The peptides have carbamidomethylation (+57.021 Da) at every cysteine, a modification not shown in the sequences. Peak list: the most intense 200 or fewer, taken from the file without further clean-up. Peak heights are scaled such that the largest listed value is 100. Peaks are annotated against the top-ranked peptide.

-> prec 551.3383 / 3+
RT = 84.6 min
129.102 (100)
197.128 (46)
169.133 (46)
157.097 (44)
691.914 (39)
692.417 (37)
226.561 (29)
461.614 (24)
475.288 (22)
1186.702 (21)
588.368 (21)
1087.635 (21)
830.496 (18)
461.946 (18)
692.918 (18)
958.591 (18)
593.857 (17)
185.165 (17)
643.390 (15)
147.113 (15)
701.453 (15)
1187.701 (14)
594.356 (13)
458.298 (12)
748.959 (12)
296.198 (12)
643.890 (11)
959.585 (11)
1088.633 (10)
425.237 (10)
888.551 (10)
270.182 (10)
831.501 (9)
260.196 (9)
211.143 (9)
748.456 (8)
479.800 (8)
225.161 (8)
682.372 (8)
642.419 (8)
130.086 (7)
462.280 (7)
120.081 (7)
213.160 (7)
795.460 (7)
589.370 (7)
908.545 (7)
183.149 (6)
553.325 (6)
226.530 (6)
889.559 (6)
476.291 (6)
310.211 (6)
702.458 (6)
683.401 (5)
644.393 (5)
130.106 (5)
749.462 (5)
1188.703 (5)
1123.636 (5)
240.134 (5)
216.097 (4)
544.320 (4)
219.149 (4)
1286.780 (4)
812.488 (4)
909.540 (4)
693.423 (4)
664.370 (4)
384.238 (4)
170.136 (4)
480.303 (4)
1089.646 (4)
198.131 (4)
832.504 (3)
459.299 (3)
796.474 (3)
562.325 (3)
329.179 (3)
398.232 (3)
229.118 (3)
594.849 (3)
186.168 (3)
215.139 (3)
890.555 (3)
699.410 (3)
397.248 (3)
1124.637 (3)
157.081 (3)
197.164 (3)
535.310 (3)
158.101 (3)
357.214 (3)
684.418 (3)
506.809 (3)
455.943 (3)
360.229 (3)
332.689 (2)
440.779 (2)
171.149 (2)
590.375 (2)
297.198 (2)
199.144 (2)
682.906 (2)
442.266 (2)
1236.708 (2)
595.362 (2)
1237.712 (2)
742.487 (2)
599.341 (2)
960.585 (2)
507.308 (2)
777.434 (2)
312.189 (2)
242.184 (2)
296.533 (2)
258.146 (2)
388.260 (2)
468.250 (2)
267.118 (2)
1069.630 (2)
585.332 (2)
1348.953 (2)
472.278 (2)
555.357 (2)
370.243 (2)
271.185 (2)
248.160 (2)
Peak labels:
m/z 147.113: y1 +K
m/z 260.196: y2 +I
m/z 475.288: y4 +SQ
m/z 588.368: y5 +L
m/z 701.453: y6 +I
m/z 830.496: y7 +E
m/z 958.591: y8 +K
m/z 479.800: y8(2+)
m/z 1087.635: y9 +E
m/z 544.320: y9(2+)
m/z 1186.702: y10 +V
m/z 593.857: y10(2+)
m/z 643.390: y11(2+) +V
m/z 691.914: y12(2+) +P
m/z 461.614: y12(3+)
m/z 748.456: y13(2+) +L
m/z 157.097: b2 +GV
m/z 270.182: b3 +L
m/z 130.086: y1-17
m/z 370.243: y3-18
m/z 812.488: y7-18
m/z 1069.630: y9-18
m/z 535.310: y9-18(2+)
m/z 682.906: y12-18(2+)
m/z 683.401: y12-17(2+)
m/z 129.102: a2
m/z 242.184: a3
m/z 169.133: int. PV-28
m/z 171.149: int. VV-28
m/z 183.149: int. LP-28
m/z 197.128: int. PV
m/z 199.144: int. VV
m/z 211.143: int. LP
m/z 216.097: int. SQ
m/z 229.118: int. VE
m/z 240.134: int. EK-18
m/z 258.146: int. EK
m/z 296.198: int. PVV
m/z 310.211: int. VLP
m/z 329.179: int. LSQ
m/z 357.214: int. VEK
m/z 425.237: int. PVVE
m/z 442.266: int. ILSQ
m/z 682.372: int. PVVEKE
m/z 130.106: a2+i
m/z 158.101: b2+i
m/z 170.136: int. PV-28+i
m/z 198.131: int. PV+i
m/z 271.185: b3+i
m/z 297.198: int. PVV+i
m/z 461.946: y12(3+)+i
m/z 462.280: y12(3+)+2i
m/z 476.291: y4+i
m/z 480.303: y8(2+)+i
m/z 589.370: y5+i
m/z 590.375: y5+2i
m/z 594.356: y10(2+)+i
m/z 643.890: y11(2+)+i
m/z 644.393: y11(2+)+2i
m/z 692.417: y12(2+)+i
m/z 692.918: y12(2+)+2i
m/z 693.423: y12(2+)+3i
m/z 702.458: y6+i
m/z 748.959: y13(2+)+i
m/z 749.462: y13(2+)+2i
m/z 831.501: y7+i
m/z 832.504: y7+2i
m/z 1088.633: y9+i
m/z 1089.646: y9+2i
m/z 1187.701: y10+i
m/z 1188.703: y10+2i
Peptide matches:
1. GVLPVVEKEILSQIK, confident
Elemental formula: C76H134N18O22; Theoretical neutral mass: 1650.9920 Da; Intensity explained: 77%; Source protein: Phosphoenolpyruvate carboxykinase (Ferpe_0968, H9UC35); Organism: Fervidobacterium pennivorans; Order taken from the database: G1-V2, S12-Q13
Probable second peptide in the scan: VIFVALPLTK, charge 2, m/z 550.86; its peaks: b2 213.160, y2 248.160, b3 360.229, y4 458.298, b4 459.299, y6 642.419, y8 888.551

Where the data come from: The sample comes from Fervidobacterium pennivorans DSM 9078. Sample details: strain: DSM 9078; genome: CP003260. Digestion was done with trypsin. What were the spectra measured on? Orbitrap Exploris 480.